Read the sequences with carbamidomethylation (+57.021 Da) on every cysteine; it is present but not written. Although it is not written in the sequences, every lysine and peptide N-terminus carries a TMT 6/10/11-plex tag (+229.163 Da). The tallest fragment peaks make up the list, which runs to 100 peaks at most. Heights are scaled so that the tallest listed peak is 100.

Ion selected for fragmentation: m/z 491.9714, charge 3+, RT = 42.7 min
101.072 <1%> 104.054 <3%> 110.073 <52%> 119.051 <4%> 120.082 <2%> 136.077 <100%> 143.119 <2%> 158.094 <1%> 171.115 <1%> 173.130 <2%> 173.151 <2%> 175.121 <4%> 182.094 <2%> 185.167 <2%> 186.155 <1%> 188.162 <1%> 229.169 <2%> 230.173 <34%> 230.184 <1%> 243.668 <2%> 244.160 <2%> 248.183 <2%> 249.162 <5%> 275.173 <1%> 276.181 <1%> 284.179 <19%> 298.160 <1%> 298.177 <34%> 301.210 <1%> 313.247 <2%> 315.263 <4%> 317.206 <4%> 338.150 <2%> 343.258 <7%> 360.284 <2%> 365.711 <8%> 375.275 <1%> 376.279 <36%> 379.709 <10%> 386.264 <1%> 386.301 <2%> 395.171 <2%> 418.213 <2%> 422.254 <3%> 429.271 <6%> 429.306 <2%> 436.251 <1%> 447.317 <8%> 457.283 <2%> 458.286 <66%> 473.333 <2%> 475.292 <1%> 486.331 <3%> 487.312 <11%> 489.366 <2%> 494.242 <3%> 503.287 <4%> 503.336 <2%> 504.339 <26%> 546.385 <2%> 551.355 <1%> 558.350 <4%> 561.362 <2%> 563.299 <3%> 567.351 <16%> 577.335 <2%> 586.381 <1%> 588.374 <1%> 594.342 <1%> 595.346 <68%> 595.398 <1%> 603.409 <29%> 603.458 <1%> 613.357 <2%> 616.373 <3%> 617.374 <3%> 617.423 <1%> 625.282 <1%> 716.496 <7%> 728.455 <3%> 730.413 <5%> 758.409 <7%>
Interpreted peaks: 376.279: y1, 504.339: y2, 603.409: y3, 716.496: y4, 343.258: b1, 458.286: b2, 595.346: b3, 298.177: b3++, 758.409: b4, 379.709: b4++, 436.251: b5++, 486.331: y2-H2O, 487.312: y2-NH3, 244.160: y2-NH3++, 586.381: y3-NH3, 577.335: b3-H2O, 315.263: a1, 567.351: a3, 730.413: a4, 101.072: imm Q, 110.073: imm H, 136.077: imm Y, 230.173: tag ion
Sequence: IDHYIVQK
Match probability: 99%
Mods: only the fixed ones
Theoretical neutral mass: 1472.8757 Da
Precursor error: +11.3 ppm
Cleavages seen: 7 of 7
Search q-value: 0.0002

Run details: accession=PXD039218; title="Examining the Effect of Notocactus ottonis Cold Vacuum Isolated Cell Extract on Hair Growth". Experimental condition: organism: Mus musculus; material: skin; treatment: vehicle (propylene glycol, ethanol, water); time: 1 week; fraction: 4. Cleaved with trypsin. Fragmentation: HCD; instrument: Q Exactive.